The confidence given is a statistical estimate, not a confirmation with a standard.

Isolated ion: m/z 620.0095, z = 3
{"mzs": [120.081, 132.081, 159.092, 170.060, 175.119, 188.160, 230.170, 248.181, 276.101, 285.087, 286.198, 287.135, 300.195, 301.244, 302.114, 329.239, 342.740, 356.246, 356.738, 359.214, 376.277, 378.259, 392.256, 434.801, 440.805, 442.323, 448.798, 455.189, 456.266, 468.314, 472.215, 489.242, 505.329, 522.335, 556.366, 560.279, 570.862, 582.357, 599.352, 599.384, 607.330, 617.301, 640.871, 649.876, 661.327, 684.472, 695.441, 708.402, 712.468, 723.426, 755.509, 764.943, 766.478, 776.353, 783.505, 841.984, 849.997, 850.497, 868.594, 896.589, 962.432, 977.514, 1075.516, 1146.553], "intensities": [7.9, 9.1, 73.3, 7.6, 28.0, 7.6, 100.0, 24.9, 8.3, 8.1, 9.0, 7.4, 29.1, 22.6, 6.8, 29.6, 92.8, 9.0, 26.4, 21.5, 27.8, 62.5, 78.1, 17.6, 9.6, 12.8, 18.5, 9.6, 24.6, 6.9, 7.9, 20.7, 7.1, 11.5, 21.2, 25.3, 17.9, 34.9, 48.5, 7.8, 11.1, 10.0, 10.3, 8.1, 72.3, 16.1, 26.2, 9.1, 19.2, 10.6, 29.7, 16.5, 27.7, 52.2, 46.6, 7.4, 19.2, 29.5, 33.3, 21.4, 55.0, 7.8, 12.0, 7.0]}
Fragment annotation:
ion	m/z
y(1) +R	175.119
y(4) +GQE	489.242
y(5) +A	560.279
y(6) +T	661.327
y(7) +D	776.353
y(8) +W	962.432
y(9) +I	1075.516
y(10) +A	1146.553
b(3) +(+229.16)-RVN	599.384
b(3)++	300.195
b(4) +L	712.468
b(4)++	356.738
b(5) +A	783.505
b(5)++	392.256
b(6) +I	896.589
b(6)++	448.798
b(8)++ +WD	599.352
b(9)++ +T	649.876
y(2)-NH3	287.135
y(4)-NH3	472.215
b(2)-NH3	468.314
b(3)-NH3	582.357
b(4)-NH3	695.441
b(5)-NH3	766.478
b(9)-H2O++	640.871
a(4)	684.472
a(5)	755.509
a(6)	868.594
int(WD)	302.114
W immonium	159.092
whole tag	230.170
Likeliest peptide: (+229.16)-RVNLAIWDTAGQER
Confidence: 99%
Modifications: a TMT 6/10/11-plex tag on the N-terminus; Formula: C78[13C]4H133N24[15N]O24; Monoisotopic mass: 1857.0060 Da; Error: +0.4 ppm; Bonds covered: 9 of 13; Protein: Ras-related protein Rab-21 (Rab21, Q6AXT5); Order not fixed by the main ion series: R1-N3, G11-E13

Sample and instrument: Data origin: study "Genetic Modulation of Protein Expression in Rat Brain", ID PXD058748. The sample was prepared from Rattus norvegicus. Sample conditions: material: whole brain. The enzyme used for digestion was trypsin. Fragmentation by HCD; spectra measured on Orbitrap Fusion.